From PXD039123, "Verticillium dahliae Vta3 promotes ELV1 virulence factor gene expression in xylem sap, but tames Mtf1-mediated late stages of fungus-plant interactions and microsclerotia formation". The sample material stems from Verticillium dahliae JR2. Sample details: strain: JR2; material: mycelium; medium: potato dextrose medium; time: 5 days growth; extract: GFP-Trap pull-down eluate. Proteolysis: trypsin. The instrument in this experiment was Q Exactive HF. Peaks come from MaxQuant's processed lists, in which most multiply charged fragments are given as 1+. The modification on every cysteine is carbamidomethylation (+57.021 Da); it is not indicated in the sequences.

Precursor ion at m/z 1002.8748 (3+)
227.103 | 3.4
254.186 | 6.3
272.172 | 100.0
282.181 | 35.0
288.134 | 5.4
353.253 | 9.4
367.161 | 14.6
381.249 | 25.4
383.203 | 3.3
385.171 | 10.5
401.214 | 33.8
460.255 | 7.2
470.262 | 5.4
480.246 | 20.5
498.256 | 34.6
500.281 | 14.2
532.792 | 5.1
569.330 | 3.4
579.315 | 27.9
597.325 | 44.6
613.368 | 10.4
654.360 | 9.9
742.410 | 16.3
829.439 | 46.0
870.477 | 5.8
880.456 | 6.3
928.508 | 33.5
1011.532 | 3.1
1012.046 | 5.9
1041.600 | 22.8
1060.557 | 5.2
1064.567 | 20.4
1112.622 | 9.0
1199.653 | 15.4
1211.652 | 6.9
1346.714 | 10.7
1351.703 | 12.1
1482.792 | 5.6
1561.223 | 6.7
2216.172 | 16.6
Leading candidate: SEPAIVPPPPPPAPELAFSALVSEIVEPR
Assignment confidence: very high
Cleavages seen: 16 of 28
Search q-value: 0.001
Precursor neutral mass: 3005.603 Da
Order taken from the database: S1-A4, P11-A17, P28-R29
Matched peaks:
int EP: 227.103
y2: 272.172
int PAI: 282.181
b4-H2O: 367.161
int PAIV: 381.249
y3-H2O: 383.203
b4: 385.171
y3: 401.214
int PPPPA: 460.255
a5: 470.262
b5-H2O: 480.246
b5: 498.256
y4: 500.281
a6: 569.330
b6-H2O: 579.315
b6: 597.325
y5: 613.368
y6: 742.410
y7: 829.439
b9-H2O: 870.477
y8: 928.508
y19++: 1011.532
y9: 1041.600
b11-H2O: 1064.567
y10: 1112.622
y11: 1199.653
y12: 1346.714
y21: 2216.172